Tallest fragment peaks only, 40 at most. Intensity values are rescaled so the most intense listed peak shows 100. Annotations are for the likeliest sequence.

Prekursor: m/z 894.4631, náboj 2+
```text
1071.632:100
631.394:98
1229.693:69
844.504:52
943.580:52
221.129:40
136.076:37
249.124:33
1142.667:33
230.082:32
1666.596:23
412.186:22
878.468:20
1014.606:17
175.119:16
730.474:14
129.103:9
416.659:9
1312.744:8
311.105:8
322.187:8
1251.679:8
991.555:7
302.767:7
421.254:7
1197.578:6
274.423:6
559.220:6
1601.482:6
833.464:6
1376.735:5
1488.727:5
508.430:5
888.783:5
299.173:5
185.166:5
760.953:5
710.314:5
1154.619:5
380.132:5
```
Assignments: 136.08 -> Imm-Y, 175.12 -> y1, 221.13 -> a2, 249.12 -> b2, 299.17 -> int(AGAV), 311.11 -> int(YM(ox)), 322.19 -> y2, 412.19 -> b3, 421.25 -> y3, 559.22 -> b4, 631.39 -> y5, 710.31 -> b7-CH4SO, 844.50 -> y7, 943.58 -> y8, 1014.61 -> y9, 1071.63 -> y10, 1142.67 -> y11, 1229.69 -> y12, 1312.74 -> y13-CH4SO, 1376.74 -> y13
Sequence: TFYM(ox)SAGAVNVPIVFR
Assignment confidence: 0.99
Elemental formula: C83H126N20O22S
Theoretical neutral mass: 1786.9076 Da
Mass error: +2.2 ppm
Explained intensity: 77%
Bonds covered: 12 of 15
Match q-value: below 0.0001
Source protein: Pyruvate dehydrogenase E1 component subunit beta, mitochondrial (Pdhb, Q7K5K3)
Position in protein: 126-141
Organism: Drosophila melanogaster
Residues the ladder does not order: T1-F2, N10-V11, P12-I13

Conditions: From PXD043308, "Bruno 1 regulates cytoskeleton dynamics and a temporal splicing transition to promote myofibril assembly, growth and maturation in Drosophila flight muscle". Sample organism: Drosophila melanogaster. Conditions of this sample: material: flight muscle. Protease used: trypsin. Instrument used: Q Exactive HF. Fragmentation used: HCD.